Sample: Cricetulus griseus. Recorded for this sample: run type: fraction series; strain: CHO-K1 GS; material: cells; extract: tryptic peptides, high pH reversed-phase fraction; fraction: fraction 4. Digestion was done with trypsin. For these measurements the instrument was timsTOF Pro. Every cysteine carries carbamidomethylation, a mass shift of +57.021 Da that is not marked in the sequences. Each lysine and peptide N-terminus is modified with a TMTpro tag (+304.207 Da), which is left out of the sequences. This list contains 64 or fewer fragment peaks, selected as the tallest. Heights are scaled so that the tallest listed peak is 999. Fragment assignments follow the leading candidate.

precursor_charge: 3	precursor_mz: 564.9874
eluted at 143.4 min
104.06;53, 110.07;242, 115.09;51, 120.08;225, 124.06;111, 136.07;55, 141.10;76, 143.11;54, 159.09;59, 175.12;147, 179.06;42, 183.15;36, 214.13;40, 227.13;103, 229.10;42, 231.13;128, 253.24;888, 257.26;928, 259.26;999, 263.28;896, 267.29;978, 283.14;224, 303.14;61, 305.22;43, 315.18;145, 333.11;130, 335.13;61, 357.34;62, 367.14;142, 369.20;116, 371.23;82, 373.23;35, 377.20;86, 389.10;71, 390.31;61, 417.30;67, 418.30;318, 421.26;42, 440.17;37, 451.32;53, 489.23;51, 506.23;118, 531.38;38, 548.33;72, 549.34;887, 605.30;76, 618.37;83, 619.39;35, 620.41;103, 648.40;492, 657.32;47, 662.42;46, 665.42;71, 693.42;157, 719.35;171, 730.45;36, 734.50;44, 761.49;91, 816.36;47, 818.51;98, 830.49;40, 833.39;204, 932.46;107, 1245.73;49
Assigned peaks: 175.12: y1 +R, 377.20: y3 +MA, 506.23: y4 +E, 605.30: y5 +V, 719.35: y6 +N, 833.39: y7 +N, 932.46: y8 +V, 418.30: b1 +L, 549.34: b2 +M, 648.40: b3 +V, 761.49: b4 +L, 816.36: y7-NH3, 390.31: a1, 620.41: a3, 104.06: imm(M)
Rank 1: LMVLVNNVEMAR (confidence 99%)
Modifications: only the fixed ones; Elemental formula: C67[13C]7H130N18[15N]2O20S2; Calculated monoisotopic mass: 1691.9387 Da; Error: +1.0 ppm; Matched intensity: 27%; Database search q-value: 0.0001; Residues whose order the peaks leave open: M10-A11